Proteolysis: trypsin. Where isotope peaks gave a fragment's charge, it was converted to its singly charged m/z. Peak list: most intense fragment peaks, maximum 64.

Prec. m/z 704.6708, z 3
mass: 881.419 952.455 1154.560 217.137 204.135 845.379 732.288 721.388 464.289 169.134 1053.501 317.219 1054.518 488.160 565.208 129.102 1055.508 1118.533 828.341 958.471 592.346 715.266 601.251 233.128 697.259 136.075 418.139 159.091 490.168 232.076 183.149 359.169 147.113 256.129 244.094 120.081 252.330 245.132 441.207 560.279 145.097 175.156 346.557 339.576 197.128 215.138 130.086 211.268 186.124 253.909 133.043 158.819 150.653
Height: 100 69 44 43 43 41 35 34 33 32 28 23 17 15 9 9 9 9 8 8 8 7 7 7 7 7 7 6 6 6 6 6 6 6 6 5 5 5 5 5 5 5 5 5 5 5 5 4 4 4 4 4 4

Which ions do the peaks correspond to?
147.113 y1+; 204.135 y2+; 317.219 y3+; 464.289 y4+; 592.346 y5+; 721.388 y6+; 881.419 y7+; 441.207 y7++; 952.455 y8+; 1053.501 y9+; 1154.560 y10+; 245.132 b2+; 359.169 b3+; 732.288 b6+; 845.379 b7+; 129.102 y1-H2O+; 130.086 y1-NH3+; 186.124 y2-H2O+; 715.266 b6-NH3+; 828.341 b7-NH3+; 217.137 a2+; 197.128 int(LT-H2O); 215.138 int(LT); 232.076 int(AC[Carbamidomethyl]); 244.094 int(NE); 418.139 int(C[Carbamidomethyl]EQ); 488.160 int(NEDE); 565.208 int(C[Carbamidomethyl]EQF); 120.081 F immonium; 133.043 C(cam) immonium

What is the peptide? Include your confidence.
IMNEDELLTTAC[Carbamidomethyl]EQFLGK
How sure: confident